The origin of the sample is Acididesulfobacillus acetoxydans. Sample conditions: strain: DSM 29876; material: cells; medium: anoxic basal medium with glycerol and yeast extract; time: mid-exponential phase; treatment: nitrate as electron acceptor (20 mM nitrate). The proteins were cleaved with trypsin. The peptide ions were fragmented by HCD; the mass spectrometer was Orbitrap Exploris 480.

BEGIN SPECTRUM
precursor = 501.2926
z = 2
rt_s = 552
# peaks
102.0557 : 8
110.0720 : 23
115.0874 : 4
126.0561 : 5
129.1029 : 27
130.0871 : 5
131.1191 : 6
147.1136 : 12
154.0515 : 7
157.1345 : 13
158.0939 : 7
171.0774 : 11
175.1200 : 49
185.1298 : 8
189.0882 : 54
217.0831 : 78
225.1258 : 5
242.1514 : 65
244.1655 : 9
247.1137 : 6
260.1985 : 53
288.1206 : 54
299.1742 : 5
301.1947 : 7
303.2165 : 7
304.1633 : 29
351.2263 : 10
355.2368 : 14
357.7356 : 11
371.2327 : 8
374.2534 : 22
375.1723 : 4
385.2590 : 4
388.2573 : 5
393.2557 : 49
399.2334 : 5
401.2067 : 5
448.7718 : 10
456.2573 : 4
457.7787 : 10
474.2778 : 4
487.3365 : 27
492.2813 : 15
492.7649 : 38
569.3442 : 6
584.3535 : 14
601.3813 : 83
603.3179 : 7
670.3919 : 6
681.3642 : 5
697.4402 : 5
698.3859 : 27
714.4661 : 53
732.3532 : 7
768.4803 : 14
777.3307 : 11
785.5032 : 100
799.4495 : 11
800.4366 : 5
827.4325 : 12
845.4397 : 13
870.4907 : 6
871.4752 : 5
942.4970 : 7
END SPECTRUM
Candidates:
1) SEALNLAKR (99%)
Modified residues: none
Calculated mass: 1000.5665 Da
Error: +4.1 ppm
From protein: NAD synthase (DEACI_2545, A0A8S0Y3A7)
Protein positions: 76-84
Protein's organism: Acididesulfobacillus acetoxydans
Annotation:
  102.06 Imm-E
  157.13 internal AL-CO
  158.09 y1-NH3
  175.12 y1
  185.13 internal AL
  189.09 a2
  217.08 b2
  288.12 b3
  299.17 internal ALN
  301.19 y5++
  303.22 y2
  357.74 y6++
  374.25 y3
  393.26 y7++
  401.21 b4
  448.77 y8-H2O++
  457.78 y8++
  487.34 y4
  584.35 y5-NH3
  601.38 y5
  681.36 b7-H2O
  697.44 y6-NH3
  714.47 y6
  768.48 y7-NH3
  785.50 y7
Apparently also in the isolation window: RLEGLEER, 2+, precursor 501.27. Ions: y2 304.16, b4 456.26, b5 569.34, b6 698.39, y6 732.35, b7 827.43, y7 845.44